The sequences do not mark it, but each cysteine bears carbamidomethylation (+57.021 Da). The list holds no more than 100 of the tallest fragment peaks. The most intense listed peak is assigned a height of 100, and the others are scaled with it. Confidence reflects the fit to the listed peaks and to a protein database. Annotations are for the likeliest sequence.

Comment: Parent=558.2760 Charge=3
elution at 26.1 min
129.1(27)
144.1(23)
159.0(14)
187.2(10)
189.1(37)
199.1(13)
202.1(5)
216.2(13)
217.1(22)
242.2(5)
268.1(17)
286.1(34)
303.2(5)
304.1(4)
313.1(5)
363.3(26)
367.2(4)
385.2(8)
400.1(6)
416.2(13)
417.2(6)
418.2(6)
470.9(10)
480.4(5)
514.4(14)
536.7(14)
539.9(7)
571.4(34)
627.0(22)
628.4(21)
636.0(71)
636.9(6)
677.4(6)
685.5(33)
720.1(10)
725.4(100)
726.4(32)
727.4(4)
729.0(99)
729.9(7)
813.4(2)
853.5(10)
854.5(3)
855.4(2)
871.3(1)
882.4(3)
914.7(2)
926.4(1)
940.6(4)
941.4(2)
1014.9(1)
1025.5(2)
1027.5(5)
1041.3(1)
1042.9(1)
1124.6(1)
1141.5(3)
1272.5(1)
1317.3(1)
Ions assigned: y4 (416.2); y6 +PD (628.4); y7 +P (725.4); y7^2 (363.3); y8 +K (853.5); y9 +S (940.6); y9^2 (470.9); y11 +NS (1141.5); y11^2 (571.4); y12^2 +E (636.0); y13^2 +V (685.5); y14^2 +S (729.0); b2 +DT (217.1); b3 +S (304.1); b4^2 +V (202.1); b7^2 +ENS (367.2); y12-H2O^2 (627.0); y14-H2O^2 (720.1); b2-H2O (199.1); b3-H2O (286.1); b4-H2O (385.2); a2 (189.1); y10^2 or b10-H2O^2 (514.4); y7 M+1 (726.4); y8 M+1 (854.5); y9 M+1 (941.4)
Sequence: DTSVENSSKPPDAVAR
Confidence in the match: near certain
PTMs: none
Elemental formula: C68H113N21O28
Calculated monoisotopic mass: 1671.8064 Da
Bond coverage: 9 of 15
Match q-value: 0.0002
Precursor neutral mass: 1671.806 Da
Order not shown by the fragments: D1-T2, N6-S7, P11-D12, A13-R16

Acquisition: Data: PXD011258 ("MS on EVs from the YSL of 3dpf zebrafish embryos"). This sample is of Danio rerio origin. Experimental condition: material: extracellular vesicles. Digestion of the proteins employed trypsin. Measured on LTQ Orbitrap (HCD). Fragments were measured at unit resolution, so match them within 0.5 m/z.